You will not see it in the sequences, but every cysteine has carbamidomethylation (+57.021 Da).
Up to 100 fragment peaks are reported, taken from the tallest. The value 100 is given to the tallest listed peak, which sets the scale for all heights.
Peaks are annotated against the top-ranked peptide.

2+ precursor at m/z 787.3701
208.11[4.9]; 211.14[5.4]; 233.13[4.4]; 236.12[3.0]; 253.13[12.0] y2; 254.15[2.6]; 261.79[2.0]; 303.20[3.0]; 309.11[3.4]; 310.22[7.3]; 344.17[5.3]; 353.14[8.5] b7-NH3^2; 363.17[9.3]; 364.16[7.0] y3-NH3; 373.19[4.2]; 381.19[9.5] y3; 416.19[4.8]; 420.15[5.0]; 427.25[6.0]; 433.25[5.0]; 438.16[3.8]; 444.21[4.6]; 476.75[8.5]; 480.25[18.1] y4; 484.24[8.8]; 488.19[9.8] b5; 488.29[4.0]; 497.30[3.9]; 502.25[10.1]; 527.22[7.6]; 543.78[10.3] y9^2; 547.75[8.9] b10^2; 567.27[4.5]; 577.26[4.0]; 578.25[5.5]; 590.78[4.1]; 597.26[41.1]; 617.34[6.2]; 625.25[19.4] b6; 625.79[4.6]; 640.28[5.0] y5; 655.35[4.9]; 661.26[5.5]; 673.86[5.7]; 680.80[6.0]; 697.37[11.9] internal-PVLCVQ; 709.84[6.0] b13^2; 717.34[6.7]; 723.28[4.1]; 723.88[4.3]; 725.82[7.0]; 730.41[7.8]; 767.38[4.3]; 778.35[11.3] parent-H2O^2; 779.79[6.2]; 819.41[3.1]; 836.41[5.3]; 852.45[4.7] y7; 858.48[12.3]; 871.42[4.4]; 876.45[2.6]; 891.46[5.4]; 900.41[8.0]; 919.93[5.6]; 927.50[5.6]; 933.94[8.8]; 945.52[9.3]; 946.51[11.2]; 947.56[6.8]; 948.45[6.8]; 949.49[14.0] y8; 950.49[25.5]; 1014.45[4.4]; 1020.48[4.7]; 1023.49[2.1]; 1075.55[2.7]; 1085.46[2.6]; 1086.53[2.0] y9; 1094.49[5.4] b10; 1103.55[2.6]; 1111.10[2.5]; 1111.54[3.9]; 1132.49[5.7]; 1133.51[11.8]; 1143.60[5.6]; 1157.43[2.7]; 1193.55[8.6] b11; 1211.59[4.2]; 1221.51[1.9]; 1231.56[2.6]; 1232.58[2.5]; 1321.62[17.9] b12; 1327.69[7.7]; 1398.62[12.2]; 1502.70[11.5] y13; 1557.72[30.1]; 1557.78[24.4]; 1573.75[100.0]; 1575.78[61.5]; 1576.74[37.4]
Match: AAQCGHPVLCVQPH, probability 99%
Modifications: only the fixed ones | Theoretical neutral mass: 1572.7290 Da | Bonds covered: 9 of 13 | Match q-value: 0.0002 | Protein match: Nuclear factor 1 C-type (NFIC, P08651) | Protein's organism: Homo sapiens | Cleavage: one end was not made by the enzyme | Stretches of unproven order: A2-G5, V8-L9

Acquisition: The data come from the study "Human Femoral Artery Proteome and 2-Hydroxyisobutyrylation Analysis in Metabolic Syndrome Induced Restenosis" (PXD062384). The sample was sourced from Homo sapiens. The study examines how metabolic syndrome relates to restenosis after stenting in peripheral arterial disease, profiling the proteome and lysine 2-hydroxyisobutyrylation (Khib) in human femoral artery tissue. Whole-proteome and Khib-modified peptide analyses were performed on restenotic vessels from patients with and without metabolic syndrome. The protein sample was treated with trypsin for digestion. The experiment used timsTOF Pro as its mass spectrometer. Charge deconvolution was applied to those fragments whose charge was readable.